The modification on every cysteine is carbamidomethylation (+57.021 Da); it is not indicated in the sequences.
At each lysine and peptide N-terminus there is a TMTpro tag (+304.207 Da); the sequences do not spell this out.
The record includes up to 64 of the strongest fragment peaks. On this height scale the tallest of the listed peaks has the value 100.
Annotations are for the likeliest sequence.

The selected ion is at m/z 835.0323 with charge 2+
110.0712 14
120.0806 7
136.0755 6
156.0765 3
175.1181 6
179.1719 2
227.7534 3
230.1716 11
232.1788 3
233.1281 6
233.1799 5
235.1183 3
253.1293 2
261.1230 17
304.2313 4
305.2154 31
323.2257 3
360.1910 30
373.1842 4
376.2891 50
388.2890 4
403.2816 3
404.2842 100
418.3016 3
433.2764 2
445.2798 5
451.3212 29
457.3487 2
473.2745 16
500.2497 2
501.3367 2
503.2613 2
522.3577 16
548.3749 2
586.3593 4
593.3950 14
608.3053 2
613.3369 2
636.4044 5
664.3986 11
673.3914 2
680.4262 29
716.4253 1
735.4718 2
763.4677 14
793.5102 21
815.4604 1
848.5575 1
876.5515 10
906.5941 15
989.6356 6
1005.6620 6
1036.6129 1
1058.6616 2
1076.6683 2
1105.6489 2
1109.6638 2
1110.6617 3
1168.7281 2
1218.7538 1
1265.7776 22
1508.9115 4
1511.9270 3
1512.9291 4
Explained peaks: imm Y at 136.0755 | int PY-CO at 233.1281 | int PY at 261.1230 | tag ion at 305.2154 | int PYV at 360.1910 | a1 at 376.2891 | b1 at 404.2842 | y1 at 451.3212 | int PYVI at 473.2745 | b2 at 501.3367 | y2 at 522.3577 | int PYVII at 586.3593 | y3 at 593.3950 | a3 at 636.4044 | b3 at 664.3986 | int PYVIIS at 673.3914 | y4 at 680.4262 | a4 at 735.4718 | b4 at 763.4677 | y5 at 793.5102 | a5 at 848.5575 | b5 at 876.5515 | y6 at 906.5941 | b6 at 989.6356 | y7 at 1005.6620 | b7-H2O at 1058.6616 | b7 at 1076.6683 | y8 at 1168.7281 | y9 at 1265.7776
Sequences that fit:
#1 VPYVIISAAK: firm, 99%
Modified residues: only the fixed ones | Theoretical neutral mass: 1668.0471 Da | Precursor mass error: +1.8 ppm | Explained intensity: 80% | Cleavages seen: 9 of 9 | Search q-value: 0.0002 | Source protein: DNA polymerase delta catalytic subunit (POLD1, P28340) | Observed mass: 1668.050 Da | Order not shown by the fragments: none

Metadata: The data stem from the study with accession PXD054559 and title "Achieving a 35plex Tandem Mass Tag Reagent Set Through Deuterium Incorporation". Derived from Homo sapiens. Sample details: material: cells. The digesting enzyme was trypsin. Tandem mass spectra were obtained by HCD.